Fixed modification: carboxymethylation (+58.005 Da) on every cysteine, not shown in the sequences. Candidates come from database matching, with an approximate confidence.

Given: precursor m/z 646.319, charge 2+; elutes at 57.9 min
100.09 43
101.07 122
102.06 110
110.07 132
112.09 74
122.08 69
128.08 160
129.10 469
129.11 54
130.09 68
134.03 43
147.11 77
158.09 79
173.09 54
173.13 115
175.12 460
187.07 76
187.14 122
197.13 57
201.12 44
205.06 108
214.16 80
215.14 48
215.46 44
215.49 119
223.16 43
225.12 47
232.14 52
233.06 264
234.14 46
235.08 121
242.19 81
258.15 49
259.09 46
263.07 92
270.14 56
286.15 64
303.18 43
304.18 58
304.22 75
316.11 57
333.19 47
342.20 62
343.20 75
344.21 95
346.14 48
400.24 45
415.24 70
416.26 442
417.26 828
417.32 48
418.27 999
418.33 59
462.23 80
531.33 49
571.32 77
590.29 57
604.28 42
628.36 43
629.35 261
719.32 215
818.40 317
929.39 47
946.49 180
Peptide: CAIKVEQSAER (confidence 0.99)
Calculated monoisotopic mass: 1290.6238 Da; Intensity explained: 28%; Cleavages seen: 7 of 10; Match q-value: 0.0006
Peak identities:
101.07  Q immonium
102.06  E immonium
112.09  R-NH3 immonium
129.11  R immonium
134.03  a1
158.09  y1-NH3
175.12  y1
205.06  a2
233.06  b2
286.15  y2-H2O
346.14  b3
462.23  y4
590.29  y5
719.32  y6
818.40  y7
946.49  y8

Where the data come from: Species listed for the study: Callithrix jacchus and Mus musculus. The sample: health: normal; time: adult; extract: postsynaptic density fraction. The proteins were cleaved with trypsin. Fragment spectra were generated by HCD and measured on Q Exactive HF-X.